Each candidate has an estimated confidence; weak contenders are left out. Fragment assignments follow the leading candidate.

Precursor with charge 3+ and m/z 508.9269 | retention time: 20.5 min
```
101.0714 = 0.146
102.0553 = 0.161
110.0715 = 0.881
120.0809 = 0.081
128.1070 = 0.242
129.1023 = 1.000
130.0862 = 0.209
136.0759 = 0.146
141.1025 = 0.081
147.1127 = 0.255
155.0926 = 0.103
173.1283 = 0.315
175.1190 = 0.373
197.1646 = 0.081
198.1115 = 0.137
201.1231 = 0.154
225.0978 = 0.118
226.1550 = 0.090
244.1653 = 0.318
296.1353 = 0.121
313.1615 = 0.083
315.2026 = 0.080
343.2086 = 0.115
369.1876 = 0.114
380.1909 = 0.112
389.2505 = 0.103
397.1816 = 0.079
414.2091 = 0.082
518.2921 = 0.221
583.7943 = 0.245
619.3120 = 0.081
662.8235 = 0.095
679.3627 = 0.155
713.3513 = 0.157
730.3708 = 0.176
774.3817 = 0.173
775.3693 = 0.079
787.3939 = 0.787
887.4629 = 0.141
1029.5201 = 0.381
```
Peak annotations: y1 +R (175.1190), y3 +TL (389.2505), y4 +E (518.2921), y6 +PD (730.3708), y7 +G (787.3939), y8 +K[+114.0317] (1029.5201), y9 2+ +H (583.7943), y10 2+ +A (619.3120), y11 2+ +S (662.8235), y12 2+ +T (713.3513), b2 +VT (201.1231), a2 (173.1283), SAH internal (296.1353), HK[+114.0317] internal (380.1909), TSAH internal (397.1816), immonium E (102.0553), immonium H (110.0715)
Top hit: VTSAHK[+114.0317]GPDETLR
Est. probability: 90%
Alternative assignments: nothing close
Mods: glutarylation on K6 | Theoretical neutral mass: 1523.7580 Da | Bonds covered: 10 of 12 | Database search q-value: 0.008 | Protein: Bifunctional phosphoribosylaminoimidazole carboxylase/phosphoribosylaminoimidazole succinocarboxamide synthetase (PAICS, P22234) | Location: 299-311 | Taxon: Homo sapiens | Stretches of unproven order: P8-D9, T11-L12

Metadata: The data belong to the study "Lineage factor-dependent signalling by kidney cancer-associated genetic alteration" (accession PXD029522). Source organism: Homo sapiens. Conditions of this sample: material: cells; health: clear cell renal cell carcinoma; treatment: anti-PAX8 pull-down. The sample was digested using trypsin. Acquisition: HCD on Q Exactive.